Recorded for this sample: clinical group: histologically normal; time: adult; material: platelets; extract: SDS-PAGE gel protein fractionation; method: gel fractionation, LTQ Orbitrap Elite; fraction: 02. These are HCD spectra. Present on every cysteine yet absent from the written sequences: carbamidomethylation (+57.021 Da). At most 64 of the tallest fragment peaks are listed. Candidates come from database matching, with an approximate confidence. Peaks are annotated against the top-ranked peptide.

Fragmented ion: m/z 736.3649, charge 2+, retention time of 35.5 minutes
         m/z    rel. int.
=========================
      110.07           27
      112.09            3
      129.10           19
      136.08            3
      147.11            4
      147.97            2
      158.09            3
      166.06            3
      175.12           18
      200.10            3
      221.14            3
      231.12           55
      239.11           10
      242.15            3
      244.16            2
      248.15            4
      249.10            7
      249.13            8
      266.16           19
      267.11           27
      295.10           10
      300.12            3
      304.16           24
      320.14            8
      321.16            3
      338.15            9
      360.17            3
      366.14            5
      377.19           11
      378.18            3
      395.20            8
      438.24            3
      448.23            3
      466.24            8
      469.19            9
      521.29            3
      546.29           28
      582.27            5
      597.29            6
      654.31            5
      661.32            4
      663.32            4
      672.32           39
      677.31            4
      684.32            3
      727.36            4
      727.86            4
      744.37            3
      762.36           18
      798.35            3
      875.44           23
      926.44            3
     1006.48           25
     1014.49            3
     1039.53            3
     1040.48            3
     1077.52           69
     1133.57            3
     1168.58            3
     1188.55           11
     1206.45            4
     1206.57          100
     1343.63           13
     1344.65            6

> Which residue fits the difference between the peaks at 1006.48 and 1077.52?
A residue mass of 71.04, that of alanine (A), matches the observed gap of 71.04.

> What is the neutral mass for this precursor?
The calculation (m/z − 1.00728) × 2 returns 1470.715 Da.

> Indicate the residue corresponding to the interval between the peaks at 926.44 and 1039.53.
gap=113.09; residue=leucine or isoleucine (L/I); residue mass=113.08

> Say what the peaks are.
y1 +R: 175.12
y2 +E: 304.16
y4 +LE: 546.29
y5 +D: 661.32
y6 +T: 762.36
y7 +I: 875.44
y8 +M: 1006.48
y9 +A: 1077.52
y10 +E: 1206.57
y11 +H: 1343.63
y11^2: 672.32
b2 +KH: 266.16
b3 +E: 395.20
b4 +A: 466.24
b5 +M: 597.29
b8 +ITD: 926.44
b9 +L: 1039.53
y1-NH3: 158.09
y10-H2O: 1188.55
y11-H2O^2: 663.32
b2-H2O: 248.15
b2-NH3: 249.13
b3-H2O: 377.19
b3-NH3: 378.18
b4-H2O: 448.23
a4: 438.24
precursor-H2O^2: 727.36
internal-HE-CO: 239.11
internal-HE-H2O: 249.10
internal-HE: 267.11
internal-HEA-H2O: 320.14
internal-HEA: 338.15
internal-HEAM: 469.19
H immonium: 110.07
R-NH3 immonium: 112.09
precursor-H2O^2 isotope: 727.86

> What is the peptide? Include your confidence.
KHEAMITDLEER
Certainty: very high
Other possibilities: nothing close